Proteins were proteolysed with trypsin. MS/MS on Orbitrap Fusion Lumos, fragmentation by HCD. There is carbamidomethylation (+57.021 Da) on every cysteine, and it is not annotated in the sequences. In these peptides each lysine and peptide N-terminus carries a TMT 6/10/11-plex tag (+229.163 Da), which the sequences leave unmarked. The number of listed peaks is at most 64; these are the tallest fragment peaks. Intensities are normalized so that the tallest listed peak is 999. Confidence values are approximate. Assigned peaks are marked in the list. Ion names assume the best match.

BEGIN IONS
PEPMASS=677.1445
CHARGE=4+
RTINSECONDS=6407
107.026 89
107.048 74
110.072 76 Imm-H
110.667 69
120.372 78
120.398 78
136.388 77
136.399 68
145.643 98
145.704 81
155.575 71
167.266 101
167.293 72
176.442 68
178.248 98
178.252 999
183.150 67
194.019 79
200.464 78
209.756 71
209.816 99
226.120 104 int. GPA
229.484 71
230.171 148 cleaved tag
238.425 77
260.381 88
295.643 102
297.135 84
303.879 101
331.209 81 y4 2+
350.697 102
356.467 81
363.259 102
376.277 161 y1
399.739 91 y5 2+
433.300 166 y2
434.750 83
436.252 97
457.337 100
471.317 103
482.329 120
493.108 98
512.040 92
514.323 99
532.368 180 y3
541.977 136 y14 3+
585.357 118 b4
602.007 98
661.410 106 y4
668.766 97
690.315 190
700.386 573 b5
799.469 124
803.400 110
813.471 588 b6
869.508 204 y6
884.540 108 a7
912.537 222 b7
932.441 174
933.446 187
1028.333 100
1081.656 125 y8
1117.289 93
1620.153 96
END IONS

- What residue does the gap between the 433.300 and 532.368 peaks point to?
  The interval measures 99.068 and matches valine (V), residue mass 99.068.

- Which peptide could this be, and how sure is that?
  GQGIDLVIGPAM[+15.9949]GGILVAHEVGK - 99%

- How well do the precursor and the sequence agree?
  The deviation from the calculated m/z of 677.1411 is +5.1 ppm.